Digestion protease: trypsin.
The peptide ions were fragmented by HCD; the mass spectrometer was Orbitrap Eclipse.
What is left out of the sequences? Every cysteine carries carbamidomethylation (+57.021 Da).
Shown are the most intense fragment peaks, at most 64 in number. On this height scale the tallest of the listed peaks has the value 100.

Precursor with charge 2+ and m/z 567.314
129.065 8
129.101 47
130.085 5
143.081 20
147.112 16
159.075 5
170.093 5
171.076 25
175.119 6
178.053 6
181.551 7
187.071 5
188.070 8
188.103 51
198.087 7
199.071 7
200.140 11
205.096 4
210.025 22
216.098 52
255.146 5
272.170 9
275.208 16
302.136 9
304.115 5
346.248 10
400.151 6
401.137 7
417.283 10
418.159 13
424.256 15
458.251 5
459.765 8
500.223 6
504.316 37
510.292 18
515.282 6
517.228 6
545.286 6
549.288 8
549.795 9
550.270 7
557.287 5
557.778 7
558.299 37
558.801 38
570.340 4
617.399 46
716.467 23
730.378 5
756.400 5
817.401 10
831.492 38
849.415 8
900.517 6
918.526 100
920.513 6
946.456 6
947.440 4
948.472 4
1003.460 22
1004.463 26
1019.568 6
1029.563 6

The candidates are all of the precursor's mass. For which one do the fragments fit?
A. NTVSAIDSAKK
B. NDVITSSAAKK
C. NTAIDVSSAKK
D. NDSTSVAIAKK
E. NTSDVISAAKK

NTSDVISAAKK, choice E. A count of matched b and y ions gives 8 for A, 7 for B, 9 for C, 7 for D and 15 for E.

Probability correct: 0.99
Peak identities: y(1)+ +K = 147.112; y(2)+ +K = 275.208; y(3)+ +A = 346.248; y(4)+ +A = 417.283; y(5)+ +S = 504.316; y(6)+ +I = 617.399; y(7)+ +V = 716.467; y(8)+ +D = 831.492; y(9)+ +S = 918.526; y(9)++ = 459.765; y(10)+ +T = 1019.568; y(10)++ = 510.292; b(2)+ +NT = 216.098; b(4)+ +SD = 418.159; b(5)+ +V = 517.228; y(1)-H2O+ = 129.101; y(1)-NH3+ = 130.085; y(9)-H2O+ = 900.517; b(2)-H2O+ = 198.087; b(2)-NH3+ = 199.071; b(4)-H2O+ = 400.151; b(4)-NH3+ = 401.137; a(2)+ = 188.103; precursor-H2O++ = 558.299; precursor-NH3++ = 558.801; internal AA = 143.081; internal SA = 159.075; internal AK = 200.140; internal SDV = 302.136; internal TSD = 304.115
Likely interfering peptide: KGESGQSWPR, 2+, precursor 566.28. Ions: y(1)+ = 175.119; y(2)+ = 272.170; y(3)+ = 458.251; y(4)+ = 545.286; y(7)+ = 817.401; y(9)+ = 1003.460